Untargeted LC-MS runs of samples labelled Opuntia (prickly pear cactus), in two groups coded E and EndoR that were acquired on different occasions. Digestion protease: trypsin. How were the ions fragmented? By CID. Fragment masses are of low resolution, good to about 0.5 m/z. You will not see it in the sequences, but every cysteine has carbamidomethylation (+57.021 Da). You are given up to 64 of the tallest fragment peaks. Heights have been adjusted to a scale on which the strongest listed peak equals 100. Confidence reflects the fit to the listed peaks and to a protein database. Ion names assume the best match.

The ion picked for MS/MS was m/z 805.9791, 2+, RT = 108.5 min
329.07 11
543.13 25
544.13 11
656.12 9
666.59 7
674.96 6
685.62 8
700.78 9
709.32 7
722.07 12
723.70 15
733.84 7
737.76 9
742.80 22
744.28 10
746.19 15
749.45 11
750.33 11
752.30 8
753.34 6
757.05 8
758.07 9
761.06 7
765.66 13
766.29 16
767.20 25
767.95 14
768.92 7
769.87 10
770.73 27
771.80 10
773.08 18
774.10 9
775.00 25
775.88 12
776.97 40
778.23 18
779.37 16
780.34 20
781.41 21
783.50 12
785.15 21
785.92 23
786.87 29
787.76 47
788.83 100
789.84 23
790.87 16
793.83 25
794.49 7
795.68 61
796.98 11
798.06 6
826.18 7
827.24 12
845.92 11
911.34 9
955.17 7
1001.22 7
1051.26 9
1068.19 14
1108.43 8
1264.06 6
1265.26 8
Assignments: 329.07: y3 +GPR, 543.13: y5 +TI, 656.12: y6 +L, 826.18: y8 +GL, 785.15: b8, 955.17: b10 +GL, 752.30: y7-17, 767.20: b8-18, 796.98: prec-18^2, 544.13: y5 M+1
Candidates:
1. DLVSSLVAGLLTIGPR, 0.90
Modifications: none
Elemental formula: C72H127N19O22
Calculated monoisotopic mass: 1609.9403 Da
Precursor error: +2.1 ppm
Explained intensity: 13%
Cleavages seen: 4 of 15
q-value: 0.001
Neutral mass: 1609.944 Da
Residues the ladder does not order: D1-A8, G9-L10, T12-I13, G14-R16